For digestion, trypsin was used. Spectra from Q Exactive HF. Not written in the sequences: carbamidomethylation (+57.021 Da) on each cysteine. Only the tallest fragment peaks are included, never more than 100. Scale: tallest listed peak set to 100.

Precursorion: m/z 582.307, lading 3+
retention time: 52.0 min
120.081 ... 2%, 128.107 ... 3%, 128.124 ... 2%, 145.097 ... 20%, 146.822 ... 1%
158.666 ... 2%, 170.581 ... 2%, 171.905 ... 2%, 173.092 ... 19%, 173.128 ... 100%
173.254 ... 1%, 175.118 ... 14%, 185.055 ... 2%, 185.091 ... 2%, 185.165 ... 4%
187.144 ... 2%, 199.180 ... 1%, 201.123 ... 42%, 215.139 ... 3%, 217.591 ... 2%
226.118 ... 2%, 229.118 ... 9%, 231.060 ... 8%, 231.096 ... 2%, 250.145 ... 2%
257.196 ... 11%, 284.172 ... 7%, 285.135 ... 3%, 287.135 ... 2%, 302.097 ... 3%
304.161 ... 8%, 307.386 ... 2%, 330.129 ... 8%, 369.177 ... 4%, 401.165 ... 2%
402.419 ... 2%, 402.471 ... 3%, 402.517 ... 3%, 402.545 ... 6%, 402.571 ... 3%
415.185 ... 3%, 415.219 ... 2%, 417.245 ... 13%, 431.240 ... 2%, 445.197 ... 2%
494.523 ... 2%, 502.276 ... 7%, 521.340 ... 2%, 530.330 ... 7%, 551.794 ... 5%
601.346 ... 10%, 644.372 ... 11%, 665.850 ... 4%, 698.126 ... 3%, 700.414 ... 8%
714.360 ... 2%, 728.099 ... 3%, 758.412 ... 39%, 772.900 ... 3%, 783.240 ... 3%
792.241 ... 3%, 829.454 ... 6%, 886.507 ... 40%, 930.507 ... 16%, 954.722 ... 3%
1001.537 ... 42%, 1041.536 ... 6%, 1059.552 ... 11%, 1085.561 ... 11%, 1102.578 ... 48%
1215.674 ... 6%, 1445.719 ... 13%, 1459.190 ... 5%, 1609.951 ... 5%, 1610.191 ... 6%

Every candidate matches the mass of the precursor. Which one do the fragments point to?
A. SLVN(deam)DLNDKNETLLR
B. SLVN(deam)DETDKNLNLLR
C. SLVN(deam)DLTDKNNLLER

Option C: SLVN(deam)DLTDKNNLLER.

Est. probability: 0.99
Fragment annotation:
a2 173.13
y1 175.12
int LT-CO 187.14
b2 201.12
int LT 215.14
int DL 229.12
int N(deam)D 231.06
y2-NH3 287.14
y2 304.16
int VN(deam)D 330.13
b4 415.22
y3 417.25
y4 530.33
y9^2 551.79
y5 644.37
y11^2 665.85
y12-H2O^2 714.36
y6 758.41
y13^2 772.90
y7 886.51
y8 1001.54
y9-NH3 1085.56
y9 1102.58
y10 1215.67
y12 1445.72